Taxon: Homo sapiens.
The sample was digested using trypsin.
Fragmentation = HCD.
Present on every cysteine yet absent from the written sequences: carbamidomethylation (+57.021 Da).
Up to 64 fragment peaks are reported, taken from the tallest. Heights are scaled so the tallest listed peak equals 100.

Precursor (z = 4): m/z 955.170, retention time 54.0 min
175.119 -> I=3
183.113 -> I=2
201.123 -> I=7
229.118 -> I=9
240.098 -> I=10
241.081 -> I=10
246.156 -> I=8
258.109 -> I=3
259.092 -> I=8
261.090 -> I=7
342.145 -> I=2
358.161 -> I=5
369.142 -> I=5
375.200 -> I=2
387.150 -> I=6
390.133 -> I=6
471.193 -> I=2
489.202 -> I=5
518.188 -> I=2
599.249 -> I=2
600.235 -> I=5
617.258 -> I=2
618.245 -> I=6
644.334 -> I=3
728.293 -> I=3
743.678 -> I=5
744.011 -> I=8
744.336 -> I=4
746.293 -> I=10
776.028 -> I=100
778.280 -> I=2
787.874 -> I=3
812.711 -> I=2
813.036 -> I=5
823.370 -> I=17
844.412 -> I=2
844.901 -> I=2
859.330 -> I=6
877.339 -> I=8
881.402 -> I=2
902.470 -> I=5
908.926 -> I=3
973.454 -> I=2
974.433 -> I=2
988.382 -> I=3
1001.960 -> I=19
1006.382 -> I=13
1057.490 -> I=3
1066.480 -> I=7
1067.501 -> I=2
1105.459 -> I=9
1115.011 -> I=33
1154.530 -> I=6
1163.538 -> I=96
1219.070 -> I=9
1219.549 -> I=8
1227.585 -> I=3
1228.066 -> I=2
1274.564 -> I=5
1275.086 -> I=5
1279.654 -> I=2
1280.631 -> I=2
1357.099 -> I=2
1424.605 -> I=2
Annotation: y1 +R = 175.119; y2 +A = 246.156; y3 +E = 375.200; y7 = 902.470; y13^2 = 787.874; y14^2 +I = 844.412; y15^2 +E = 908.926; y16^2 +E = 973.454; y17^2 +G = 1001.960; y18^2 +E = 1066.480; y19^2 +P = 1115.011; y19^3 = 743.678; y20^2 +P = 1163.538; y20^3 = 776.028; b2 +EV = 229.118; b4 +ME = 489.202; b5 +E = 618.245; b7 +QM = 877.339; b8 +E = 1006.382; b9 +V = 1105.459; y18-18^2 = 1057.490; y20-18^2 = 1154.530; b3-18 = 342.145; b4-18 = 471.193; b5-18 = 600.235; b6-18 = 728.293; b7-18 = 859.330; b8-18 = 988.382; a2 = 201.123; internal EQ-18 = 240.098; internal EE-18 = 241.081; internal EQ = 258.109; internal EE = 259.092; internal ME = 261.090; internal EVE = 358.161; internal EEQ-18 = 369.142; internal EEQ = 387.150; internal MEE = 390.133; internal MEEQ = 518.188; y19^3 isotope = 744.011
Candidate peptides:
1) EVMEEQMEVEEQPPEGEEIEVAEEDRLEEEAR at M+1 (65%)
2) EVMEEQMEVEEQ[+0.9840]PPEGEEIEVAEEDRLEEEAR (25%)
Protein match: Testis-specific Y-encoded-like protein 1 (TSPYL1, Q9H0U9) | Neutral mass: 3816.651 Da (M+1 peak)